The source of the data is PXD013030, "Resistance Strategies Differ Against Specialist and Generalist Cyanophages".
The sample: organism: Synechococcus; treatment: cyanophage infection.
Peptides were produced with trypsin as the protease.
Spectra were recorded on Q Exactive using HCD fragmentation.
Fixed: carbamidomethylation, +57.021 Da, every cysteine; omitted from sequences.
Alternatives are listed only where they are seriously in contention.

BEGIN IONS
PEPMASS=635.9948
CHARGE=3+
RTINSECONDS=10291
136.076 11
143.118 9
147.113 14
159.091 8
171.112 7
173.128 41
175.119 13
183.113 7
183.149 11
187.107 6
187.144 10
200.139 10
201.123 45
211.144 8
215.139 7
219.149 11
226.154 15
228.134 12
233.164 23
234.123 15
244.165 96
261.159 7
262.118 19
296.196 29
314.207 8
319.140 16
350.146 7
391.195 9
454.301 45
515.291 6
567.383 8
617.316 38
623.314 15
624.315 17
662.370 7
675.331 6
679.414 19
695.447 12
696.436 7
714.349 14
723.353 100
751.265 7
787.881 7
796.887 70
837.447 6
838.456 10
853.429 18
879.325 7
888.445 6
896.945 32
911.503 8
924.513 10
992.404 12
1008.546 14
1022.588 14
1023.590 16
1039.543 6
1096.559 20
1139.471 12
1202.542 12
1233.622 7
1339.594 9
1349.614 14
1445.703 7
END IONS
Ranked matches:
1) LSIFPDHGDGGDGALPLPK, high, 99%
Formula: C86H132N22O27 | Theoretical neutral mass: 1904.9632 Da | Precursor mass error: -0.3 ppm | Intensity explained: 65% | Backbone bonds with an ion: 13 of 18 | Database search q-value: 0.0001 | Precursor neutral mass: 1904.963 Da | Order not fixed by the main ion series: P5-D6, G10-D12, G13-A14, P16-L17
What each peak is: 147.113: y(1); 173.128: a(2); 183.113: b(2)-H2O; 183.149: LP-CO internal; 201.123: b(2); 211.144: LP internal; 226.154: y(2)-H2O; 233.164: IF-CO internal; 244.165: y(2); 261.159: IF internal; 296.196: b(3)-H2O; 314.207: b(3); 350.146: PDH internal; 454.301: y(4); 567.383: y(5); 617.316: y(13)^2; 695.447: y(7); 714.349: y(15)-H2O^2; 723.353: y(15)^2; 787.881: y(16)-H2O^2; 796.887: y(16)^2; 853.429: y(17)^2; 896.945: y(18)^2; 924.513: y(10); 1039.543: y(11); 1096.559: y(12); 1233.622: y(13); 1339.594: b(14); 1445.703: y(15)